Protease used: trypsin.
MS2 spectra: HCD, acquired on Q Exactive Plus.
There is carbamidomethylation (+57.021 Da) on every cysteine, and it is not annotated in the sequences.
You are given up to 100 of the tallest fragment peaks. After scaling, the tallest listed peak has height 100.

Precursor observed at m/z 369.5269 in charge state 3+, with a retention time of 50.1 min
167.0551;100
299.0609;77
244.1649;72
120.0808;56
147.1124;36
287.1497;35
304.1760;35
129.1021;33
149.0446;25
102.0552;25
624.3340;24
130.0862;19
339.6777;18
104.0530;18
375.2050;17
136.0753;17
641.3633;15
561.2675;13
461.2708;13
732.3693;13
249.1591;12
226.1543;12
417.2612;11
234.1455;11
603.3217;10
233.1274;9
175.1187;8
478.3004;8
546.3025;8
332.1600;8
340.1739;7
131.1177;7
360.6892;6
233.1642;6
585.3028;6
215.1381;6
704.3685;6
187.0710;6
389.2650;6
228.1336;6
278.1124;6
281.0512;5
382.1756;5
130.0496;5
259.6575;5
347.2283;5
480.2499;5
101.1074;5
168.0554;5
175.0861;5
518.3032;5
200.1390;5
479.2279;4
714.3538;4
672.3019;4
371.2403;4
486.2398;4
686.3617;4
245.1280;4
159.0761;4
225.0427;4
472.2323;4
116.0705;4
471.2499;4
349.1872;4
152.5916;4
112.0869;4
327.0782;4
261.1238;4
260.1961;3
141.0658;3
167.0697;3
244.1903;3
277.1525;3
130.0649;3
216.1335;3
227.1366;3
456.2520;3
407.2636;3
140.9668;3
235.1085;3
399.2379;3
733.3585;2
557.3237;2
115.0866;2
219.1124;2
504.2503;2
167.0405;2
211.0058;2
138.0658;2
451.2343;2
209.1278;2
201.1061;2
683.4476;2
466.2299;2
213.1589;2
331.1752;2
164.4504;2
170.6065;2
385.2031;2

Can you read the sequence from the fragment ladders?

Precursor: m/z 369.5269; charge: 3+; neutral mass: 1105.559 Da.

Reading from the C-terminal end, the y series starts at water plus a proton (19.018):
y1 147.1124: +128.0946 = K
y2 244.1649: +97.0525 = P
y3 375.2050: +131.0401 = M
y4 504.2503: +129.0453 = E
y5 561.2675: +57.0172 = G
From the final y ion to the whole peptide (MH+): 545.30 = an unresolved gap

Here is the b series, read from the N-terminus and starting from a proton (1.007):
b2 304.1760: +303.1687 = possibly F + R (order not shown)
b3 417.2612: +113.0852 = L/I
b4 546.3025: +129.0413 = E
b5 603.3217: +57.0192 = G
b6 732.3693: +129.0476 = E
Going from the last b ion to the whole peptide (MH+ minus water): 356.19 = an unresolved gap

Result: [303.1687]LEGEMPK, incomplete where a mass is shown. Read L as L or I.

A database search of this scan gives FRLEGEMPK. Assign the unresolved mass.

The gap of 303.1687 is FR, calculated 303.170.
Total: 1105.559 Da calculated, 1105.559 Da from the precursor.

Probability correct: 99%
Explained peaks:
| m/z | ion |
|---|---|
| 101.11 | imm(K) |
| 102.06 | imm(E) |
| 104.05 | imm(M) |
| 112.09 | imm(R-NH3) |
| 120.08 | imm(F) |
| 129.10 | y(1)-H2O |
| 130.09 | y(1)-NH3 |
| 147.11 | y(1) |
| 152.59 | b(2)++ |
| 226.15 | y(2)-H2O |
| 227.14 | y(2)-NH3 |
| 244.16 | y(2) |
| 287.15 | b(2)-NH3 |
| 304.18 | b(2) |
| 375.21 | y(3) |
| 389.27 | a(3) |
| 417.26 | b(3) |
| 456.25 | internal RLEG |
| 471.25 | y(8)-H2O++ |
| 480.25 | y(8)++ |
| 486.24 | y(4)-H2O |
| 504.25 | y(4) |
| 518.30 | a(4) |
| 546.30 | b(4) |
| 561.27 | y(5) |
| 603.32 | b(5) |
| 672.30 | y(6)-H2O |
| 704.37 | a(6) |
| 714.35 | b(6)-H2O |
| 732.37 | b(6) |